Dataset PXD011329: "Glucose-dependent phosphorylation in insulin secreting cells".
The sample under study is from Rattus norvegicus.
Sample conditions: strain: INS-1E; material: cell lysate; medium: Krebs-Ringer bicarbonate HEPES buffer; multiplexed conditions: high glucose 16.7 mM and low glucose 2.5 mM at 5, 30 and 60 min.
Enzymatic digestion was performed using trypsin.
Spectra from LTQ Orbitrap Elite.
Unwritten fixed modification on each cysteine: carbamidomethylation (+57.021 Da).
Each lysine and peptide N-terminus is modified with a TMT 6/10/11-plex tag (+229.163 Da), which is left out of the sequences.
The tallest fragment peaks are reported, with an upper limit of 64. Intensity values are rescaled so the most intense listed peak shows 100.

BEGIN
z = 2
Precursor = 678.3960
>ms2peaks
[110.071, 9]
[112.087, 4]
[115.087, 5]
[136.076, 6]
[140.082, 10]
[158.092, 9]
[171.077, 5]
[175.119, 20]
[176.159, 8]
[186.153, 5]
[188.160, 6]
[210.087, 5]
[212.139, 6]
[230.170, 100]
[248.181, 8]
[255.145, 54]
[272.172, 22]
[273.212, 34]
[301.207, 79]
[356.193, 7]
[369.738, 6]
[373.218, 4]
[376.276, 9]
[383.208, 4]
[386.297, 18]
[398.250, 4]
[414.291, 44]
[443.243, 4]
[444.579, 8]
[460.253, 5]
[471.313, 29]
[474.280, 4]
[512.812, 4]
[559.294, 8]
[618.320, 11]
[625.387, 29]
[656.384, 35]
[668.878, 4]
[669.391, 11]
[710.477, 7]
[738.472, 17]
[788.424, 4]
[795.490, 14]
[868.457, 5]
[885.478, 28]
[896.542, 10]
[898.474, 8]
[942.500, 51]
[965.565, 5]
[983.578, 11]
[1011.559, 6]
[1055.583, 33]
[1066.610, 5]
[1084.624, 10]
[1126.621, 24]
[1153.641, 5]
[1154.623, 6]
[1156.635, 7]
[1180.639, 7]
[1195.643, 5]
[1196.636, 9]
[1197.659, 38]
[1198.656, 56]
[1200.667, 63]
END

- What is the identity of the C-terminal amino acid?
  Arginine, R.

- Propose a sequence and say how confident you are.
  ALGPGLGTSTPR
Match probability: 0.99
Alternatives: n/a

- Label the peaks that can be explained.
  y1 (175.119); y2 (272.172); y3 (373.218); y4 (460.253); y6 (618.320); y8 (788.424); y9 (885.478); y9 2+ (443.243); y10 (942.500); y11 (1055.583); b1 (301.207); b2 (414.291); b3 (471.313); b5 (625.387); b6 (738.472); b7 (795.490); b8 (896.542); b9 (983.578); b10 (1084.624); y1-NH3 (158.092); y2-NH3 (255.145); y3-NH3 (356.193); y9-NH3 (868.457); b9-H2O (965.565); b10-H2O (1066.610); a1 (273.212); a2 (386.297); a6 (710.477); prec-H2O 2+ (669.391); immonium R-NH3 (112.087); whole tag (230.170)

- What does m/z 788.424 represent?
  The ion at m/z 788.424 is y8, corresponding to the last 8 residues (GLGTSTPR), charge 1+.

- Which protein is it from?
  von Willebrand factor A domain containing 5B2 (Vwa5b2, D4A7U5), residues 88 to 99.

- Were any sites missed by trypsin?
  It has none.

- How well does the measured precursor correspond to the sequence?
  m/z calculated: 678.3959. Resulting error: +0.2 ppm.